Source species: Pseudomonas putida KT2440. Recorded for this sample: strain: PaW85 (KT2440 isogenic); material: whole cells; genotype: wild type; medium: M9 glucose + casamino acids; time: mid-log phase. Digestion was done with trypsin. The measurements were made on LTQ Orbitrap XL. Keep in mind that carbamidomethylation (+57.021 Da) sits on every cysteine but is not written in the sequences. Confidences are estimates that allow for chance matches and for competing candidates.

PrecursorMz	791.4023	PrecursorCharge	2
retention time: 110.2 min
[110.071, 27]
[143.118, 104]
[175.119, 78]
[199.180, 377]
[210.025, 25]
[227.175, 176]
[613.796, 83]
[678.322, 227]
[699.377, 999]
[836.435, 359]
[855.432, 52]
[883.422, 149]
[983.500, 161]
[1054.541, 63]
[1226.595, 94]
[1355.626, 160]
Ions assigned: [(699.377, "y6"), (199.180, "a2"), (836.435, "y7"), (678.322, "y12²⁺"), (227.175, "b2"), (983.500, "y8"), (1355.626, "y12"), (883.422, "b8"), (1226.595, "y11"), (613.796, "y11²⁺"), (175.119, "y1"), (1054.541, "y9"), (855.432, "a8"), (110.071, "imm(H)")]
Proposed sequence: LIEGDAFHPAENIR, 99%
PTMs: none
Molecular formula: C70H108N20O22
Bonds covered: 7 of 13
Protein: Gluconokinase (gnuK, Q88HE4)
Location: 33-46
Species: Pseudomonas putida
Stretches of unproven order: G4-D5, P9-I13